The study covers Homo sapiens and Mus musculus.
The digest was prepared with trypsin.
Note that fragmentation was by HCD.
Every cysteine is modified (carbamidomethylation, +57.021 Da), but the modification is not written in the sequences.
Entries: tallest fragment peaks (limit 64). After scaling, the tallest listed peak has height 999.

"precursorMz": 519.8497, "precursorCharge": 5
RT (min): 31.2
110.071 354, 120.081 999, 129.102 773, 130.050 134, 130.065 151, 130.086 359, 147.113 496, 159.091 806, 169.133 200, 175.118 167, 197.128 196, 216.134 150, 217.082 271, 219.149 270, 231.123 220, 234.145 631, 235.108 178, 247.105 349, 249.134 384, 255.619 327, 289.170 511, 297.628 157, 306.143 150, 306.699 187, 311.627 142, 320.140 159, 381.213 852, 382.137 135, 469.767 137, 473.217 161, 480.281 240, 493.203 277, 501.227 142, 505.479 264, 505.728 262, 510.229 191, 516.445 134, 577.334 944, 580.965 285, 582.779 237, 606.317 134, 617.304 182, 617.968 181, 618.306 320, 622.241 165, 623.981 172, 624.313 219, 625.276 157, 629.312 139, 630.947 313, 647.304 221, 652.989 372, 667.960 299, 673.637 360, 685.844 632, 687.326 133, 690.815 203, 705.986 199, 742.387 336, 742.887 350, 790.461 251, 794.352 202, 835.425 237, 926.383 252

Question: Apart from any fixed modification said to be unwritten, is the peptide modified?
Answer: No modification to report.

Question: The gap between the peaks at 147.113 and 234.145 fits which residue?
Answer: A residue mass of 87.032, that of serine (S), matches the observed gap of 87.032.

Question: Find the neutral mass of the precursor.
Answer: From (m/z − 1.00728) × 5 we get 2594.212 Da.

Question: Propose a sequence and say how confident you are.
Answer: KHEDESEAWLHRQNEEPVFSK
ID confidence: near certain, 99%
Runners-up: none in contention

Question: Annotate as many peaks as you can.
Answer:
110.071: immonium H
120.081: immonium F
129.102: y1-H2O
130.086: y1-NH3
147.113: y1
159.091: immonium W
169.133: int. PV-CO
197.128: int. PV
216.134: y2-H2O
217.082: int. ES
234.145: y2
235.108: int. FS
247.105: b4-NH3^2+
249.134: b2-NH3
255.619: b4^2+
289.170: y5^2+
311.627: b5-NH3^2+
320.140: b5^2+
381.213: y3
382.137: int. HED
480.281: y4
493.203: b4-NH3
510.229: b4
516.445: precursor-NH3^5+
577.334: y5
580.965: y14^3+
622.241: b5-NH3
623.981: y15^3+
624.313: y15^3+ M+1
652.989: y16^3+
673.637: b16^3+
685.844: y11^2+
705.986: b17^3+
742.387: y12^2+
742.887: y12^2+ M+1
835.425: y7
926.383: b8